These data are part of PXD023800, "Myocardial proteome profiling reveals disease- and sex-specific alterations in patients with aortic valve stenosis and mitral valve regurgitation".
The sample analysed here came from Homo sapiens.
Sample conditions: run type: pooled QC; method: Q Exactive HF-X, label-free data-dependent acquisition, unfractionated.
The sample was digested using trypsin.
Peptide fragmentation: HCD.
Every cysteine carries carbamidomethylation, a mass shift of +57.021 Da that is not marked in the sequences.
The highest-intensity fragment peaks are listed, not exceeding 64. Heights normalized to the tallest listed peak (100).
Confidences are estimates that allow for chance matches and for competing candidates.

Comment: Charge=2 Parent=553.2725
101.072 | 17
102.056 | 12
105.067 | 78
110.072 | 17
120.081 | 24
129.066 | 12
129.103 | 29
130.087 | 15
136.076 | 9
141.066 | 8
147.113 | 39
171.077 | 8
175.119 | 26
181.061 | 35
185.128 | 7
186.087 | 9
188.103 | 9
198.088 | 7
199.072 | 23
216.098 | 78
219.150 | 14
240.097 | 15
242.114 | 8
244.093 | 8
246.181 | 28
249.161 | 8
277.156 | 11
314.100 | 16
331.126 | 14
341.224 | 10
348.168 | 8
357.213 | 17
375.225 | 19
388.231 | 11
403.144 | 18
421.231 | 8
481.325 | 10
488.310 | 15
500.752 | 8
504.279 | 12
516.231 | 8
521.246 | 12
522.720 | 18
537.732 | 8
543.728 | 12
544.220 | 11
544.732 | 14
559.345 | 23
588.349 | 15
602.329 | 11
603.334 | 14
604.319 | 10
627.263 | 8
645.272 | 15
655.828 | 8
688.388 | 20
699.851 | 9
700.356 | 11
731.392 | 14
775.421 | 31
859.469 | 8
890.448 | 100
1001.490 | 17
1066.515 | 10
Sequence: SQDSEAIEVK (confidence 99%)
Calculated monoisotopic mass: 1104.5299 Da
Taxon: Homo sapiens
Precursor neutral mass: 1104.530 Da
Ion assignments: [(101.072, "imm Q"), (102.056, "imm E"), (129.103, "y1-H2O+"), (130.087, "y1-NH3+"), (147.113, "y1+"), (185.128, "internal AI"), (188.103, "a2+"), (198.088, "b2-H2O+"), (199.072, "b2-NH3+"), (216.098, "b2+"), (244.093, "internal QD"), (246.181, "y2+"), (314.100, "b3-NH3+"), (331.126, "b3+"), (357.213, "y3-H2O+"), (375.225, "y3+"), (403.144, "internal DSEA"), (488.310, "y4+"), (500.752, "y9-H2O++"), (559.345, "y5+"), (688.388, "y6+"), (775.421, "y7+"), (890.448, "y8+"), (1001.490, "y9-NH3+")]